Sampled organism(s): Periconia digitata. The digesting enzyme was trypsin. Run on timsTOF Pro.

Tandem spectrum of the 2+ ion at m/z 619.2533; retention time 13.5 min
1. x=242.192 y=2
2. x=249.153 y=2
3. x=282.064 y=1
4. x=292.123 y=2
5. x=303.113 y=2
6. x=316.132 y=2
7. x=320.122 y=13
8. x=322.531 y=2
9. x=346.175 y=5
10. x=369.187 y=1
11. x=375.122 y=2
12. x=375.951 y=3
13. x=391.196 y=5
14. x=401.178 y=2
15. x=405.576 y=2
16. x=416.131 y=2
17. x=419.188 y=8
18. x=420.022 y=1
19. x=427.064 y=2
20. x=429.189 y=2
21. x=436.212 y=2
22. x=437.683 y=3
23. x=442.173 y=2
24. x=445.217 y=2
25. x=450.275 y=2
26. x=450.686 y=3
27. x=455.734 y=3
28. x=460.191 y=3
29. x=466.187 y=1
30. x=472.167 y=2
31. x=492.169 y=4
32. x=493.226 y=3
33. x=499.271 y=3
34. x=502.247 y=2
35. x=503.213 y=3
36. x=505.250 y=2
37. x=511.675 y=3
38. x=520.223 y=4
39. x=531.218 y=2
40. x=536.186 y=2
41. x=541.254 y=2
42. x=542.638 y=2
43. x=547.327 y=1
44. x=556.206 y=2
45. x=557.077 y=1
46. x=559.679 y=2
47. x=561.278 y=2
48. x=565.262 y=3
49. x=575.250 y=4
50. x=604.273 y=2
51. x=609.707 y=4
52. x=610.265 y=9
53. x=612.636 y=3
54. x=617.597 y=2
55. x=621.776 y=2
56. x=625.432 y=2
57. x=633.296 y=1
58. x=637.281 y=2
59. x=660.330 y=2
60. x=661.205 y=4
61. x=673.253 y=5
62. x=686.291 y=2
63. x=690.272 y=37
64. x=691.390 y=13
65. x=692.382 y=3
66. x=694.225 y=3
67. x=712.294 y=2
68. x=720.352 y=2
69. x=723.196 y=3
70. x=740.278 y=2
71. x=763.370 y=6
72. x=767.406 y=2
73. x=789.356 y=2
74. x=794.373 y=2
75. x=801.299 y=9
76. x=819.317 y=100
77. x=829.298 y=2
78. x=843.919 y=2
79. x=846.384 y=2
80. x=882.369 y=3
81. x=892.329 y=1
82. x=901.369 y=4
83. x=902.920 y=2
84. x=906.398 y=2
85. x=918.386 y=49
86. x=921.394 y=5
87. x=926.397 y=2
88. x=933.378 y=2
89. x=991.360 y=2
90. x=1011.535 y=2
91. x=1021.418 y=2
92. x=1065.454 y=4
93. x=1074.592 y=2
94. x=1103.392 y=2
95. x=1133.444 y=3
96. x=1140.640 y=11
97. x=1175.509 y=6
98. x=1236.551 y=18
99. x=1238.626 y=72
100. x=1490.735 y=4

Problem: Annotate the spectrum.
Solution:
y5: 575.250
y6 +D: 690.272
y7 +E: 819.317
y8 +V: 918.386
y9 +F: 1065.454
b3 +DGF: 320.122
b4 +V: 419.188
b8: 892.329
y6-NH3: 673.253
b4-H2O: 401.178
a4: 391.196

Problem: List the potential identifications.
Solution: DGFVEDNDGNR
Confidence in the match: almost certain

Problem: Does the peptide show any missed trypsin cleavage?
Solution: It has none.

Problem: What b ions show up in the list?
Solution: b3, b4 and b8.